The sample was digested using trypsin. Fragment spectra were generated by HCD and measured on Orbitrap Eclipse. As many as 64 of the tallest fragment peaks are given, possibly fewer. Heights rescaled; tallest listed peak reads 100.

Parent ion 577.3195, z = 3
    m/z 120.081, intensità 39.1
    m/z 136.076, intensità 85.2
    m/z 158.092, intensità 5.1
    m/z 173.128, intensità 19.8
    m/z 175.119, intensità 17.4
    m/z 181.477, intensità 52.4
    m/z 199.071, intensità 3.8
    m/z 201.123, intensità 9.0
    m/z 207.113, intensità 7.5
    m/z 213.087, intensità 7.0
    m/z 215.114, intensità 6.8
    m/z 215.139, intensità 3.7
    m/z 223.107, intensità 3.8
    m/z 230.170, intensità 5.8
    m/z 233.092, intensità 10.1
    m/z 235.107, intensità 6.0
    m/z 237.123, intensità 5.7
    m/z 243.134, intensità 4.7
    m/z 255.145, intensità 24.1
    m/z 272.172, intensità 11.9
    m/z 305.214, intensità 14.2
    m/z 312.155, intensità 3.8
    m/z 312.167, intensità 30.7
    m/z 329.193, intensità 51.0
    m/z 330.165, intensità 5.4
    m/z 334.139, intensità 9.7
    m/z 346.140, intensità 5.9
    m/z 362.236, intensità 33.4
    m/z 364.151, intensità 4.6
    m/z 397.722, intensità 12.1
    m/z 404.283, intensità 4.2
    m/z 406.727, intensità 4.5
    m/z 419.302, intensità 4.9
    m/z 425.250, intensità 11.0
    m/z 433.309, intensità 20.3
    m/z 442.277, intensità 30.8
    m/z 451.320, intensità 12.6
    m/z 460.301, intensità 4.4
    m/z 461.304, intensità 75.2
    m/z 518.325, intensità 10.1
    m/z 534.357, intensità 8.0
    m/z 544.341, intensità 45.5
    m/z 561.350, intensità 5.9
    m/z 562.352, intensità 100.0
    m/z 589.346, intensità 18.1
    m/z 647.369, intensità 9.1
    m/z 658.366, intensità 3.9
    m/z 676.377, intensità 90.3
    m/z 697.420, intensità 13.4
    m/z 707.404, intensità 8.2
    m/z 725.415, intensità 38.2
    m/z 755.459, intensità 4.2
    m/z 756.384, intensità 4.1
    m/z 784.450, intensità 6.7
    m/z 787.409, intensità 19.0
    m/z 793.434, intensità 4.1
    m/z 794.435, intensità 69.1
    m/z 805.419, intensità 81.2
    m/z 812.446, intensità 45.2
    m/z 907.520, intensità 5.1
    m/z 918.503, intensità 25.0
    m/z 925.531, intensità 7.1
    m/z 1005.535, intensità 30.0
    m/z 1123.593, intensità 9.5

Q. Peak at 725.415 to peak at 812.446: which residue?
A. The difference is 87.031, which corresponds to serine (S), residue mass 87.032.

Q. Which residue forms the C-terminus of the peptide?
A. R, that is, arginine.

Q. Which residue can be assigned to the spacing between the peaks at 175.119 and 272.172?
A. They sit 97.053 apart, and that matches proline (P) (residue mass 97.053).

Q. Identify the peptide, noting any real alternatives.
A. {"(tmtpro)-GVTYSLESFLGPR": "99%"}

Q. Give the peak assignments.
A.
175.12  y1
272.17  y2
329.19  y3
442.28  y4
589.35  y5
676.38  y6
805.42  y7
918.50  y8
1005.54  y9
362.24  b1
461.30  b2
562.35  b3
725.42  b4
812.45  b5
925.53  b6
158.09  y1-NH3
255.15  y2-NH3
312.17  y3-NH3
425.25  y4-NH3
658.37  y6-H2O
787.41  y7-H2O
544.34  b3-H2O
707.40  b4-H2O
794.44  b5-H2O
907.52  b6-H2O
1123.59  b8-H2O
433.31  a2
534.36  a3
697.42  a4
784.45  a5
173.13  internal VT-CO
201.12  internal VT
207.11  internal SF-CO
215.14  internal LE-CO
235.11  internal SF
243.13  internal LE
312.16  internal SLE-H2O
330.17  internal SLE
346.14  internal ESF-H2O
364.15  internal ESF
120.08  immonium F
136.08  immonium Y
305.21  whole tag

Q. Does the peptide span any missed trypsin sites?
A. No missed sites.

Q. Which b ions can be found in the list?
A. b1, b2, b3, b4, b5 and b6.